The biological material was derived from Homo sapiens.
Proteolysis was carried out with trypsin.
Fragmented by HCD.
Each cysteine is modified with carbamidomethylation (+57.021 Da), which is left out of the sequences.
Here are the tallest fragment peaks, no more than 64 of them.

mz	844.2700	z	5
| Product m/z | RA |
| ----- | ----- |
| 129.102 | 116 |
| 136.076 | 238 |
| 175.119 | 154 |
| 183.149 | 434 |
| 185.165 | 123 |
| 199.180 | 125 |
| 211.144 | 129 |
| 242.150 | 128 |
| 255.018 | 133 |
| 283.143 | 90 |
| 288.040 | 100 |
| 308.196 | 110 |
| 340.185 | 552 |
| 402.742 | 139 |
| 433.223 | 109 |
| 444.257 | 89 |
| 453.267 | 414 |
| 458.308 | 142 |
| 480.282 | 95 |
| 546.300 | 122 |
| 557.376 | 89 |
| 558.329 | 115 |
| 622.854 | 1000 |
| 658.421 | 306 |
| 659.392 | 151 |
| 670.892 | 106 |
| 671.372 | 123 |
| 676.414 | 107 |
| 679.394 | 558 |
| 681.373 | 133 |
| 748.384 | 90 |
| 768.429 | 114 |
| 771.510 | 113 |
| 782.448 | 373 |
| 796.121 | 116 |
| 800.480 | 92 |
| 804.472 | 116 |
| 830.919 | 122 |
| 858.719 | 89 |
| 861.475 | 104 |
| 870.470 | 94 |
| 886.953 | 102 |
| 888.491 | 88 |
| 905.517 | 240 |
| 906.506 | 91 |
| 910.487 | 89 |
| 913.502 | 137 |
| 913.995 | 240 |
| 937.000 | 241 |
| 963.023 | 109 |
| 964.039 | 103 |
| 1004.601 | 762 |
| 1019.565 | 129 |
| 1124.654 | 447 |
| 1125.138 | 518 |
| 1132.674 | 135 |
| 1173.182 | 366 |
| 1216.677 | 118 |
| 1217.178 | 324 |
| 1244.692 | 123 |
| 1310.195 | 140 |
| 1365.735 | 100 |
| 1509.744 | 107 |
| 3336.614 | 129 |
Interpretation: (ac)-ALSHILQTPIEIIQADSPPIIVGEEYSKKPLILVYMR (90%)
PTMs: acetylation on the N-terminus; Chemical formula: C195H318N46O55S; Calculated mass: 4216.3221 Da; Mass error: -2.0 ppm; Cleavages seen: 11 of 36; Taxon: Homo sapiens; Observed mass: 4216.314 Da; Order not shown by the fragments: A1-T8, P9-D16, P19-I20, G23-K28, P30-I32, L33-M36
Identified fragments:
136.076: immonium Y
175.119: y1
308.196: PPI internal
340.185: PIE internal
433.223: b4-H2O
546.300: b5-H2O
558.329: y9-NH3++
659.392: b6-H2O
670.892: b12-H2O++
671.372: b12-NH3++
681.373: y5
782.448: y20+++
888.491: b8-H2O
906.506: b8
913.502: y15++
913.995: y15++ isotope
937.000: b17++
963.023: y16++
1004.601: y8
1019.565: y17++
1124.654: y19++
1132.674: y9
1173.182: y20++
1216.677: y21++
1217.178: y21++ isotope